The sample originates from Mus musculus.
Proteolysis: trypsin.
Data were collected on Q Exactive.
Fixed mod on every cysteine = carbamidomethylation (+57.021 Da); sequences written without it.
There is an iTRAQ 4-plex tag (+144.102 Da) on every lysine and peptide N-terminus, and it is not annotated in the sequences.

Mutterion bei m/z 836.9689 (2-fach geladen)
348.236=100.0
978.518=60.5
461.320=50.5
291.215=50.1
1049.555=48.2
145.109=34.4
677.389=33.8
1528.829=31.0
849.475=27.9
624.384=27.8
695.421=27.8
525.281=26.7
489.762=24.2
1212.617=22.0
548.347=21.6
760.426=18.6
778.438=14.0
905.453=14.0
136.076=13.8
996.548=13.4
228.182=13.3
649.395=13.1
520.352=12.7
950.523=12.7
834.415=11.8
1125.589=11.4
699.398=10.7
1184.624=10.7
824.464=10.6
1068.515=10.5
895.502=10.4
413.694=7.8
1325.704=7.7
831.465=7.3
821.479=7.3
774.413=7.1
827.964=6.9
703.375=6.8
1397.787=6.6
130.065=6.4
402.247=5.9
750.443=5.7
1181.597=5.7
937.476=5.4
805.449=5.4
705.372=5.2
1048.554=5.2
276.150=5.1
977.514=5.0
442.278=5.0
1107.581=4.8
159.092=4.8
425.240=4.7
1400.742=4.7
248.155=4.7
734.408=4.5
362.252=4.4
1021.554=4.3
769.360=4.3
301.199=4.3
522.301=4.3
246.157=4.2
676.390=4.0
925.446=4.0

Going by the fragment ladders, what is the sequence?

A precursor at m/z 836.9689 with charge 2+ means a neutral mass of 1671.923 Da.

The y ladder begins at 19.018 (water plus a proton) and is read from the C-terminus:
y1 291.215: +272.197 = K(+144.10)
y2 348.236: +57.021 = G
y3 461.320: +113.084 = L/I
y4 624.384: +163.064 = Y
y5 695.421: +71.037 = A
y6 824.464: +129.043 = E
y7 895.502: +71.038 = A
y8 996.548: +101.046 = T
y9 1125.589: +129.041 = E
y10 1397.787: +272.198 = K(+144.10)
From the last y ion up to MH+: 275.14 = M with the terminal +144.10

b ions in order from the N-terminus, measured from a proton (1.007):
b1 276.150: +275.143 = M with the terminal +144.10
b2 548.347: +272.197 = K(+144.10)
b3 677.389: +129.042 = E
b4 778.438: +101.049 = T
b5 849.475: +71.037 = A
b6 978.518: +129.043 = E
b7 1049.555: +71.037 = A
b8 1212.617: +163.062 = Y
b9 1325.704: +113.087 = L/I
From the last b ion to the whole peptide (MH+, less water): 329.22 = a gap (could be G + K(+144.10), in either order)

The peptide that matches is MKETAEAYLGK, with a calculated mass of 1671.923 Da. These steps cannot tell L from I.

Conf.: 99%
Peak labels:
mz,ion
291.22,y1
348.24,y2
461.32,y3
624.38,y4
695.42,y5
824.46,y6
895.50,y7
996.55,y8
1125.59,y9
1397.79,y10
699.40,y10^2
276.15,b1
548.35,b2
677.39,b3
778.44,b4
849.48,b5
425.24,b5^2
978.52,b6
489.76,b6^2
1049.56,b7
525.28,b7^2
1212.62,b8
1325.70,b9
1107.58,y9-18
760.43,b4-18
831.47,b5-18
248.16,a1
520.35,a2
649.40,a3
750.44,a4
821.48,a5
950.52,a6
1021.55,a7
1184.62,a8
827.96,parent-18^2
402.25,int KE
136.08,Imm-Y
145.11,intact tag